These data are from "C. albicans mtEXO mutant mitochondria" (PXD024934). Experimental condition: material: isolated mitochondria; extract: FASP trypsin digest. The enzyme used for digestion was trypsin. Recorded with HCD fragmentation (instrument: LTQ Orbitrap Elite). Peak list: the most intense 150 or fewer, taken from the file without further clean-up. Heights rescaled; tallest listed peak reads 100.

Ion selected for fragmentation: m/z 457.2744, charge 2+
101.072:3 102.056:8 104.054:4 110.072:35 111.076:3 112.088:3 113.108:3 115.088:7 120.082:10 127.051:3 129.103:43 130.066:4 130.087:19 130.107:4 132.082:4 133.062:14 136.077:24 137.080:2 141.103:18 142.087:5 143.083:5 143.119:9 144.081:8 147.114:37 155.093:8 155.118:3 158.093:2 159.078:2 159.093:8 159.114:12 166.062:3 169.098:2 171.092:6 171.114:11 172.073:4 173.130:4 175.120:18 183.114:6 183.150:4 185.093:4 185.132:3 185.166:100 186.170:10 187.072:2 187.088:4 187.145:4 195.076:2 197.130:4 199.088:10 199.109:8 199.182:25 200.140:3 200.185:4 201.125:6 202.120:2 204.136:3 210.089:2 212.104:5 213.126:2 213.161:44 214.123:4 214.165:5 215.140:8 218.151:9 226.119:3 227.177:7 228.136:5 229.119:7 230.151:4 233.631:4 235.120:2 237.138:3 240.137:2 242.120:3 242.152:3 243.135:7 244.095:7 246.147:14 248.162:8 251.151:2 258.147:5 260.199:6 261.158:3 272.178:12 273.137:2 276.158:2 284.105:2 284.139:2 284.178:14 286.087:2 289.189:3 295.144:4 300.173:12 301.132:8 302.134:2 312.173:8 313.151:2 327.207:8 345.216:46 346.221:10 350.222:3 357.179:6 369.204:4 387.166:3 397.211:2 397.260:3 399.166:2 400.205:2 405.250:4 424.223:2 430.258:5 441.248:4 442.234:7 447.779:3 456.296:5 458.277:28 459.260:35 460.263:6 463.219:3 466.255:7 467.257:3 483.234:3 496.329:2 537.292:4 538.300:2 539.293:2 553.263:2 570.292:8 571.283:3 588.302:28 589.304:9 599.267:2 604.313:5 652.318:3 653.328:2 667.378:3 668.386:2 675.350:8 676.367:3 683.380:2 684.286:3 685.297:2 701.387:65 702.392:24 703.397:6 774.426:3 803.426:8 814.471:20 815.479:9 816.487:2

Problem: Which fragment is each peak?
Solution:
* 102.056 = imm E
* 129.103 = y(1)-H2O
* 130.087 = y(1)-NH3
* 130.107 = y(1)-H2O M+1
* 147.114 = y(1)
* 171.114 = internal PT-CO
* 185.166 = a(2)
* 186.170 = a(2) M+1
* 199.109 = internal PT
* 199.182 = internal LI-CO
* 200.185 = internal LI-CO M+1
* 212.104 = internal NP
* 213.161 = b(2)
* 214.165 = b(2) M+1
* 215.140 = internal IE-CO
* 227.177 = internal LI
* 230.151 = y(2)-H2O
* 243.135 = internal IE
* 244.095 = internal EN
* 248.162 = y(2)
* 295.144 = internal NPT-H2O
* 313.151 = internal NPT
* 327.207 = y(3)-H2O
* 345.216 = y(3)
* 346.221 = y(3) M+1
* 357.179 = internal IEN
* 441.248 = y(4)-H2O
* 442.234 = y(4)-NH3
* 459.260 = y(4)
* 460.263 = y(4) M+1
* 570.292 = y(5)-H2O
* 588.302 = y(5)
* 589.304 = y(5) M+1
* 683.380 = y(6)-H2O
* 701.387 = y(6)
* 702.392 = y(6) M+1
* 703.397 = y(6) M+2
* 814.471 = y(7)
* 815.479 = y(7) M+1
* 816.487 = y(7) M+2

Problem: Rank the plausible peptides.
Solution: {"VLIENPTK": "near certain, 99%"}

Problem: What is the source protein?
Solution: Mam33p (MAM33, A0A1D8PRG4), residues 153 to 160.